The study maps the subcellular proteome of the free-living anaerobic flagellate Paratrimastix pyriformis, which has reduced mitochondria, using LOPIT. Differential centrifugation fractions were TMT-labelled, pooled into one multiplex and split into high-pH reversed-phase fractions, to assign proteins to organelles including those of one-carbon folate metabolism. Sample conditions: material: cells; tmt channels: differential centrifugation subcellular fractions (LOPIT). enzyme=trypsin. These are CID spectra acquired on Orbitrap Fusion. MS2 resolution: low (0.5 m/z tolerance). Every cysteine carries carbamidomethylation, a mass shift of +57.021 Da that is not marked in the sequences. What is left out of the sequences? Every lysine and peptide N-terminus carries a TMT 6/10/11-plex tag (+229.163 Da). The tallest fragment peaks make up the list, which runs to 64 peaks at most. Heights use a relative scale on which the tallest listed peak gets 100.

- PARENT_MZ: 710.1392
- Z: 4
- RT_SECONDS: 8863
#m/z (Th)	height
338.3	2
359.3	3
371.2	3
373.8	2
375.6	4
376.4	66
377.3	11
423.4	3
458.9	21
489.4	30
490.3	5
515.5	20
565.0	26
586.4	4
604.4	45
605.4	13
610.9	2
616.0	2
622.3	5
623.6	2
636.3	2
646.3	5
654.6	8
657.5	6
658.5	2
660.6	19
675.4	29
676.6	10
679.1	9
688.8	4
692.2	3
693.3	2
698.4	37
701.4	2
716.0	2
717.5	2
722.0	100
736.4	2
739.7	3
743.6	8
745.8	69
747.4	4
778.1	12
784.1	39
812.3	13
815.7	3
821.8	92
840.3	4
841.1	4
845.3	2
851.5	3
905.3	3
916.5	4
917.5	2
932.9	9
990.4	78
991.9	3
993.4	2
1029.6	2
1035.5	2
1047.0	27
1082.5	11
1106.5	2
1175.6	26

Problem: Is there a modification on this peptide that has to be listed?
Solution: Nope.

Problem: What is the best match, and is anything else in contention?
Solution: ETSVAQALVDLEHGPSDLAADLK
Confidence: very high
Could also be: none close

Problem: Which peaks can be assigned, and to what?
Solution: 990.4 is b17++, 376.4 is y1, 604.4 is y3, 489.4 is y2, 675.4 is y4, 1047.0 is b18++, 458.9 is b7++, 515.5 is b8++, 812.3 is b13++, 605.4 is y3 isotope, 377.3 is y1 isotope, 1082.5 is b19++, 676.6 is y4 isotope, 932.9 is b16++, 679.1 is b11++, 743.6 is b12++, 657.5 is y4-H2O, 490.3 is y2 isotope, 646.3 is b4, 916.5 is b7, 586.4 is y3-H2O, 905.3 is y15++, 845.3 is b6, 338.3 is y4++, 658.5 is y4-H2O isotope, 1029.6 is b8, 917.5 is b7 isotope

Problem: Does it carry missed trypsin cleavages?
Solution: None present.